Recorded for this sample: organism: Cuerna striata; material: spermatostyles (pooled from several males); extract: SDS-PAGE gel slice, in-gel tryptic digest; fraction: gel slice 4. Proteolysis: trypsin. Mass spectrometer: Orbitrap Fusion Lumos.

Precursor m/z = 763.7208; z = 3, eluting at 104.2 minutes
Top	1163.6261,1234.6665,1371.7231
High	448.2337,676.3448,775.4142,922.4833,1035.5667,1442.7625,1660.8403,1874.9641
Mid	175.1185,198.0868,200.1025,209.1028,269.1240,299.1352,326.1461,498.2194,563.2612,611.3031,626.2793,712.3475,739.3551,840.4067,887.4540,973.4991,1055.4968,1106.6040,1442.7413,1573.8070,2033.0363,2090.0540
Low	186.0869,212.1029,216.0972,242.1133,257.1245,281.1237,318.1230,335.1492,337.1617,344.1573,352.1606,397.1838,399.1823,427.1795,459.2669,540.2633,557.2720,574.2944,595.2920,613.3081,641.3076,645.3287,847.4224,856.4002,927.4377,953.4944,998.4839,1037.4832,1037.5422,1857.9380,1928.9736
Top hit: AGAGSATLSMAHAGALFVIDLC[Carbamidomethyl]R, 99%
PTMs: carbamidomethylation on C22
Precursor mass error: +0.0 ppm
Cleavages seen: 20 of 22
Precursor neutral mass: 2288.141 Da
Fragment annotation:
mz,ion
175.1185,y1
186.0869,GAG internal
198.0868,AGS-H2O internal
200.1025,b3
209.1028,AH internal
216.0972,AGS internal
257.1245,b4
318.1230,y2-NH3
326.1461,b5-H2O
335.1492,y2
337.1617,AHAG internal
344.1573,b5
397.1838,b6-H2O
427.1795,SMAH internal
448.2337,y3
563.2612,y4
676.3448,y5
775.4142,y6
887.4540,y16++
922.4833,y7
973.4991,y18++
1035.5667,y8
1037.4832,b12-H2O
1055.4968,b12
1106.6040,y9
1163.6261,y10
1234.6665,y11
1371.7231,y12
1442.7625,y13
1573.8070,y14
1660.8403,y15
1857.9380,y17-NH3
1874.9641,y17
1928.9736,y18-NH3
2033.0363,y19
2090.0540,y20